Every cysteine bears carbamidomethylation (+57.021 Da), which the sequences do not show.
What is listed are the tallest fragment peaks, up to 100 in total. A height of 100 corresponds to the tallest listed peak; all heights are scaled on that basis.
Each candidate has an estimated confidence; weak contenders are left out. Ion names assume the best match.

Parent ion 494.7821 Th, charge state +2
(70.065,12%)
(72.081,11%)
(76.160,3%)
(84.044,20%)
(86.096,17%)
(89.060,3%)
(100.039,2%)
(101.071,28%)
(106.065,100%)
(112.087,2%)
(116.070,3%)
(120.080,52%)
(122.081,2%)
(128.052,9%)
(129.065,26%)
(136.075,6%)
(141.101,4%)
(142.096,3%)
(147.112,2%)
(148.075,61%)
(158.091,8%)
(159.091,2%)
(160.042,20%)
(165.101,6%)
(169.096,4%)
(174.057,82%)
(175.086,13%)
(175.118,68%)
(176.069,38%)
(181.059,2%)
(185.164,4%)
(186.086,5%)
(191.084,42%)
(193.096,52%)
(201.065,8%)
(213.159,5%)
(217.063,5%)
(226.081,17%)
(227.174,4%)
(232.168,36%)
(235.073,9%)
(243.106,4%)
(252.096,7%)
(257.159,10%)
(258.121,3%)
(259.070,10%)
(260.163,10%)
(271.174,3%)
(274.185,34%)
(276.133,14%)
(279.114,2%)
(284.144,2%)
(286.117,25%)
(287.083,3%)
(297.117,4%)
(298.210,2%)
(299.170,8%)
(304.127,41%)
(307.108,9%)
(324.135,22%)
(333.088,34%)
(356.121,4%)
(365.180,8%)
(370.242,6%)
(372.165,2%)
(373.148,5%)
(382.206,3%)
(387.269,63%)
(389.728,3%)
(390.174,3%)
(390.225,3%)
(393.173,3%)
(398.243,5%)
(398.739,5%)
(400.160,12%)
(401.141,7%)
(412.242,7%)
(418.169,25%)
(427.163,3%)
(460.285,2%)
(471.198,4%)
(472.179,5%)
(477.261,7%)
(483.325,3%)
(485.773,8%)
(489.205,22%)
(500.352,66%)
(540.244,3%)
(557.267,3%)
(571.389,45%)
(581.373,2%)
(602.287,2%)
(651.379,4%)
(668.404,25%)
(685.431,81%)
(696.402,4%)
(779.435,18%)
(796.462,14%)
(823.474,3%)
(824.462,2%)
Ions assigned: 175.118 [y1], 387.269 [y3], 500.352 [y4], 489.205 [b4], 602.287 [b5], 158.091 [y1-NH3], 271.174 [y2-NH3], 370.242 [y3-NH3], 483.325 [y4-NH3], 471.198 [b4-H2O], 485.773 [precursor-H2O++], 72.081 [imm. V], 86.096 [imm. L/I], 112.087 [imm. R-NH3], 136.075 [imm. Y]
Proposed peptide: TSYHLVLR
Reliability: moderate, 75%
Could also be: something else [very weak, 25%]
Observed mass: 987.550 Da

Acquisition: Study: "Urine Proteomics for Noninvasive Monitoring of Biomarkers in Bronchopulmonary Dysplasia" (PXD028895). Organism(s): Homo sapiens. Sample details: material: urine; time: within 72 hours of birth; extract: MStern Blotting tryptic digest. The proteins had been digested by trypsin. Which instrument and fragmentation? Q Exactive and HCD.